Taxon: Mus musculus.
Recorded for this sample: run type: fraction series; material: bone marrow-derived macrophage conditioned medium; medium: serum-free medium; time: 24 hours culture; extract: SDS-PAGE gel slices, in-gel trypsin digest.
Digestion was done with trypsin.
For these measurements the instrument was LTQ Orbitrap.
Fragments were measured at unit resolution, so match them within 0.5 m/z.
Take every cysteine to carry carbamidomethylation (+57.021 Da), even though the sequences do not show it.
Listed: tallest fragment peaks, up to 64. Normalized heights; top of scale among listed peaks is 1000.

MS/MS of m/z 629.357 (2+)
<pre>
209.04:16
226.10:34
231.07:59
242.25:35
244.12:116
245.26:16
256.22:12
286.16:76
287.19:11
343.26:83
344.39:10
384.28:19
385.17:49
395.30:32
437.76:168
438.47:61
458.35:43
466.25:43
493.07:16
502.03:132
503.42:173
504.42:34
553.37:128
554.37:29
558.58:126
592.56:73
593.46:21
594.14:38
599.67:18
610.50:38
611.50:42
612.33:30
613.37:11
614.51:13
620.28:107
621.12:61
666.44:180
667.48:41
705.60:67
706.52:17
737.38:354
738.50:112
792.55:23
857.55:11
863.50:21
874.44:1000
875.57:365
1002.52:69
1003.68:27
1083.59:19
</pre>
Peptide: AAIKHALSAGYR
Certainty: secure, 99%
Modified residues: none
Chemical formula: C56H92N18O15
Calculated mass: 1256.6990 Da
Matched intensity: 78%
Backbone bonds with an ion: 9 of 11
Peak identities:
<pre>
209.04:16 <?>
226.10:34 <?>
231.07:59 <?>
242.25:35 <?>
244.12:116 <?>
245.26:16 <?>
256.22:12 <b(3)>
286.16:76 <?>
287.19:11 <?>
343.26:83 <?>
344.39:10 <?>
384.28:19 <?>
385.17:49 <?>
395.30:32 <y(3)>
437.76:168 <y(8)(2+)>
438.47:61 <?>
458.35:43 <?>
466.25:43 <y(4)>
493.07:16 <?>
502.03:132 <y(9)(2+)>
503.42:173 <b(5)-18>
504.42:34 <?>
553.37:128 <y(5)>
554.37:29 <y(5)+i>
558.58:126 <y(10)(2+)>
592.56:73 <b(6)>
593.46:21 <b(6)+i>
594.14:38 <y(11)(2+)>
599.67:18 <?>
610.50:38 <?>
611.50:42 <?>
612.33:30 <?>
613.37:11 <?>
614.51:13 <?>
620.28:107 <parent-18(2+)>
621.12:61 <?>
666.44:180 <y(6)>
667.48:41 <y(6)+i>
705.60:67 <b(7)>
706.52:17 <b(7)+i>
737.38:354 <y(7)>
738.50:112 <y(7)+i>
792.55:23 <b(8)>
857.55:11 <?>
863.50:21 <b(9)>
874.44:1000 <y(8)>
875.57:365 <y(8)+i>
1002.52:69 <y(9)>
1003.68:27 <y(9)+i>
1083.59:19 <?>
</pre>